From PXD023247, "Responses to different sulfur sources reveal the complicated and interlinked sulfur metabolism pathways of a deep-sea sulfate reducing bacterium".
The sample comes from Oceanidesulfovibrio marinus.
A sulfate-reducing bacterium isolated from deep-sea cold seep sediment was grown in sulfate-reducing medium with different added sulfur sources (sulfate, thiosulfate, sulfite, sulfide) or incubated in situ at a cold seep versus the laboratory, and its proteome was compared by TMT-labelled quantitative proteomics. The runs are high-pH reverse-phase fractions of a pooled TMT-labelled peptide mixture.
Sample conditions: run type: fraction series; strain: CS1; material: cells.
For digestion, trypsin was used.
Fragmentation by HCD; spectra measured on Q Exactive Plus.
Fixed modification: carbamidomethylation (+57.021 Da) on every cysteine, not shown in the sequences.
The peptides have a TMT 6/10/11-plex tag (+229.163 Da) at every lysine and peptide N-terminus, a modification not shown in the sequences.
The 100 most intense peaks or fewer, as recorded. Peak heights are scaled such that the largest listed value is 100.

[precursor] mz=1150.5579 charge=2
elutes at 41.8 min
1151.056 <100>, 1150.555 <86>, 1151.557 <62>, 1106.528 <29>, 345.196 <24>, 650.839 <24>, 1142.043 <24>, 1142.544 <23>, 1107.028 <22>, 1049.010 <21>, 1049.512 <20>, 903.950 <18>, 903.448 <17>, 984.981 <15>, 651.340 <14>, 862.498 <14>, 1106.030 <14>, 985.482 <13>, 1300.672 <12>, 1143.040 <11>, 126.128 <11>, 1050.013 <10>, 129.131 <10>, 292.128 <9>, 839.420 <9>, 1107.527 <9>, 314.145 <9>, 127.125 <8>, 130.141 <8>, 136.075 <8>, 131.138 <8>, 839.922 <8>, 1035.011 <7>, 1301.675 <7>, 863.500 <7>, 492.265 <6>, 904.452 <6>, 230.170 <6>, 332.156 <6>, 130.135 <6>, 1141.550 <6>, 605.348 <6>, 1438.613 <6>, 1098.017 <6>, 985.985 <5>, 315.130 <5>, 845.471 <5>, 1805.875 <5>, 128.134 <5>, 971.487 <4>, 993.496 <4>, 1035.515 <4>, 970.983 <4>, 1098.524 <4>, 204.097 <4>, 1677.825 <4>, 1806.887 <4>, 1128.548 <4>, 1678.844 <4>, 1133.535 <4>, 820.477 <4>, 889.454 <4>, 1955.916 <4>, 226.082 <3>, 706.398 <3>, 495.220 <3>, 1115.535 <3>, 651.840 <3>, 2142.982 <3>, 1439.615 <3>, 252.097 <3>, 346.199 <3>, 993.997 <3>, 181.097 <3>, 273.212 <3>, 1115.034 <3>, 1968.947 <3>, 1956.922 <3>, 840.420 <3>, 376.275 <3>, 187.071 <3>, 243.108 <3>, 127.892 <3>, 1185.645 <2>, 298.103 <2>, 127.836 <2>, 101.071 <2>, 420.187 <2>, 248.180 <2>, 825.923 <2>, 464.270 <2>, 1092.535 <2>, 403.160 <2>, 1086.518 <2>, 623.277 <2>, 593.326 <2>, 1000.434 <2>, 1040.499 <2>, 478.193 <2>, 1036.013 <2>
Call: DFLTRPPEDFTEQYQNA - 0.99
PTMs: only the fixed ones
Calculated mass: 2299.0960 Da
Share of listed intensity explained: 89%
Backbone bonds with an ion: 12 of 16
Order taken from the database: P6-E8, F10-E12
Annotation: 101.071 (immonium Q), 126.128 (reporter ion), 127.125 (reporter ion), 128.134 (reporter ion), 129.131 (reporter ion), 130.135 (reporter ion), 130.141 (reporter ion), 131.138 (reporter ion), 136.075 (immonium Y), 187.071 (y2-NH3), 204.097 (y2), 230.170 (tag ion), 243.108 (int. QN), 292.128 (int. QY), 314.145 (y3-H2O), 315.130 (y3-NH3), 332.156 (y3), 345.196 (b1), 346.199 (b1 isotope), 420.187 (int. QYQ), 464.270 (a2), 478.193 (y4-NH3), 492.265 (b2), 495.220 (y4), 593.326 (b8++), 605.348 (b3), 623.277 (y5), 650.839 (b9++), 651.340 (b9++ isotope), 651.840 (b9++ 2nd isotope), 706.398 (b4), 839.420 (b12++), 839.922 (b12++ isotope), 840.420 (b12++ 2nd isotope), 845.471 (b5-NH3), 862.498 (b5), 863.500 (b5 isotope), 903.448 (b13++), 903.950 (b13++ isotope), 904.452 (b13++ 2nd isotope), 984.981 (b14++), 985.482 (b14++ isotope), 985.985 (b14++ 2nd isotope), 1000.434 (y8), 1040.499 (b15-NH3++), 1049.010 (b15++), 1049.512 (b15++ isotope), 1050.013 (b15++ 2nd isotope), 1106.030 (b16++), 1106.528 (b16++ isotope), 1107.028 (b16++ 2nd isotope), 1107.527 (b16++ 3rd isotope), 1141.550 (prec-H2O++), 1142.043 (prec-NH3++), 1142.544 (prec-NH3++ isotope), 1143.040 (prec-NH3++ 2nd isotope), 1150.555 (prec++), 1151.056 (prec++ isotope), 1151.557 (prec++ 2nd isotope), 1185.645 (b8), 1300.672 (b9), 1301.675 (b9 isotope), 1438.613 (y12), 1439.615 (y12 isotope), 1677.825 (b12), 1805.875 (b13), 1806.887 (b13 isotope), 1955.916 (y16), 1956.922 (y16 isotope), 1968.947 (b14)